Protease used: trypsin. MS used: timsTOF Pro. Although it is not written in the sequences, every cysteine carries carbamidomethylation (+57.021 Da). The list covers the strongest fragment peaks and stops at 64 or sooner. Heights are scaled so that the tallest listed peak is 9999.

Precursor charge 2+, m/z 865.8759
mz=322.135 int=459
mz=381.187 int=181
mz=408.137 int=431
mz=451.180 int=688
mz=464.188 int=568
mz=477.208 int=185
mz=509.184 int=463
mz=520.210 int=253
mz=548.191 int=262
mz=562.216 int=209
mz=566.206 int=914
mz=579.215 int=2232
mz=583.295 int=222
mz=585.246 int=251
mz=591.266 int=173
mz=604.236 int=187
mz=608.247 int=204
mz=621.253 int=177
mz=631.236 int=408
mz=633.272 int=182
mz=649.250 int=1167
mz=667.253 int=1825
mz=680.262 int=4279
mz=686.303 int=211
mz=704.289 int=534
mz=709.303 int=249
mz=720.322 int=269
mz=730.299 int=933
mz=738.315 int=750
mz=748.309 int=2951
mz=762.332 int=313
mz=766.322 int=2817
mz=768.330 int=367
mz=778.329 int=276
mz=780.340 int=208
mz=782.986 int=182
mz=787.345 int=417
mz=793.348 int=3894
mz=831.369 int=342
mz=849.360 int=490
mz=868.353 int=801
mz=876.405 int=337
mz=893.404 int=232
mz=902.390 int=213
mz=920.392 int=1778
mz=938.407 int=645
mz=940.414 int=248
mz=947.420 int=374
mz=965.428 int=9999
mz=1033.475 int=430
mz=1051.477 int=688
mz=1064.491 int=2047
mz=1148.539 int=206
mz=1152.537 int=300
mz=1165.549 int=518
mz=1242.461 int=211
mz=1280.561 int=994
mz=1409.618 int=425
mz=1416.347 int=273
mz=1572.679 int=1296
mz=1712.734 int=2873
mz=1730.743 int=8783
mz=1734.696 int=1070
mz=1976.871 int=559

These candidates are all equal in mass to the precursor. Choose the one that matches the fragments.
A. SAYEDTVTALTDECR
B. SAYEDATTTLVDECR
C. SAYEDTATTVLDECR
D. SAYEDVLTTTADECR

A, SAYEDTVTALTDECR. Compare the matched b and y ions: 18 for A, 10 for B, 12 for C and 11 for D.

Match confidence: very high
Annotated peaks: 322.135 is b3, 408.137 is YED internal, 451.180 is b4, 464.188 is y3, 509.184 is YEDT internal, 548.191 is b5-H2O, 566.206 is b5, 579.215 is y4, 649.250 is b6-H2O, 667.253 is b6, 680.262 is y5, 748.309 is b7-H2O, 766.322 is b7, 778.329 is y13-NH3(2+), 793.348 is y6, 849.360 is b8-H2O, 920.392 is b9-H2O, 938.407 is b9, 947.420 is y8-H2O, 965.428 is y8, 1033.475 is b10-H2O, 1051.477 is b10, 1064.491 is y9, 1152.537 is b11, 1165.549 is y10, 1280.561 is y11, 1409.618 is y12, 1572.679 is y13, 1730.743 is p